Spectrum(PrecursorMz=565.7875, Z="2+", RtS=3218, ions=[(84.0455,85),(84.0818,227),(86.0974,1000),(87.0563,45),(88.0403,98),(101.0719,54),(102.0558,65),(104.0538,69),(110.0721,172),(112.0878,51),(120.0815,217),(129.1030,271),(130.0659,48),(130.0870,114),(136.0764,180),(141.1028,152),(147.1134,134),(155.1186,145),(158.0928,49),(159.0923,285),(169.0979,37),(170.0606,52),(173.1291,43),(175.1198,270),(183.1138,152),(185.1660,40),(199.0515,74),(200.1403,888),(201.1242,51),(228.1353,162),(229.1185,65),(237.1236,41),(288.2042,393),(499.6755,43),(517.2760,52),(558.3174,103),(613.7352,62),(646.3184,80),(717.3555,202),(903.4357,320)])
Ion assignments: 86.0974 = imm. L/I, 200.1403 = a2, 288.2042 = y2, 903.4357 = y7, 159.0923 = imm. W, 175.1198 = y1, 717.3555 = y6, 228.1353 = b2, 88.0403 = imm. D, 84.0455 = imm. E-H2O, 646.3184 = y5, 229.1185 = int(DL), 102.0558 = imm. E, 517.2760 = y4, 201.1242 = int(DL-CO), 112.0878 = imm. R-NH3, 158.0928 = y1-NH3, 87.0563 = a1
Suggested sequence: NIWAENDLR, probability 99%
Modified residues: none
Elemental formula: C49H75N15O16
Monoisotopic mass: 1129.5516 Da
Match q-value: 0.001
Stretches of unproven order: N1-I2, N6-D7

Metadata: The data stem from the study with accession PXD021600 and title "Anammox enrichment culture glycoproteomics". Species in the dataset: Candidatus Kuenenia stuttgartensis and Candidatus Brocadia sapporoensis. Conditions of this sample: material: enrichment culture biomass. enzyme=trypsin. Recorded with HCD fragmentation (instrument: Q Exactive).